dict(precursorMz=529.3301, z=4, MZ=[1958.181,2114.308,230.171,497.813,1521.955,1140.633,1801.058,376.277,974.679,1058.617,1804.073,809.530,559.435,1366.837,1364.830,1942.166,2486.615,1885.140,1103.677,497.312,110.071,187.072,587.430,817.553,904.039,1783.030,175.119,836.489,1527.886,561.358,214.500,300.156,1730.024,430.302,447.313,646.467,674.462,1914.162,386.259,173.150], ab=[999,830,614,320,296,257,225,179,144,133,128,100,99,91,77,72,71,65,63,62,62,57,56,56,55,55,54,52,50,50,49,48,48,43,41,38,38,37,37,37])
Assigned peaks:
| m/z | ion |
|---|---|
| 376.277 | y1 |
| 974.679 | y4 |
| 1527.886 | y9 |
| 587.430 | b1 |
| 674.462 | b2 |
| 1140.633 | b6 |
| 559.435 | a1 |
| 646.467 | a2 |
| 809.530 | a3 |
| 2114.308 | precursor |
| 230.171 | tag ion |
Match: (+229.16)-K(+229.16)SYTSDLQK(+229.16)K(+229.16) (probable, 90%)
Formula: C84[13C]16H168N18[15N]4O26
Explained intensity: 42%
Bonds covered: 4 of 9
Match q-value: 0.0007
Protein: LIM domain only protein 7 (LMO7, Q8WWI1)
Location: 750-759
Protein's organism: Homo sapiens
Observed mass: 2113.291 Da
Order taken from the database: Y3-D6, L7-K9

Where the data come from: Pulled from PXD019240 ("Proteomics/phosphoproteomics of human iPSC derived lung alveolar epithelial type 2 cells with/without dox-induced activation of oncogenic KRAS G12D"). The sample was obtained from Homo sapiens. Sample details: strain: iPSC line with NKX2-1 GFP and SFTPC tdTomato reporters; material: iPSC-derived alveolar epithelial type 2 cells; genotype: doxycycline-inducible KRAS G12D in AAVS1; extract: whole proteome; tmt mix: doxycycline vs vehicle. The digestion used trypsin. The spectra were recorded on Q Exactive HF-X. Processing: isotope clusters collapsed and converted to charge 1; other peaks left as measured.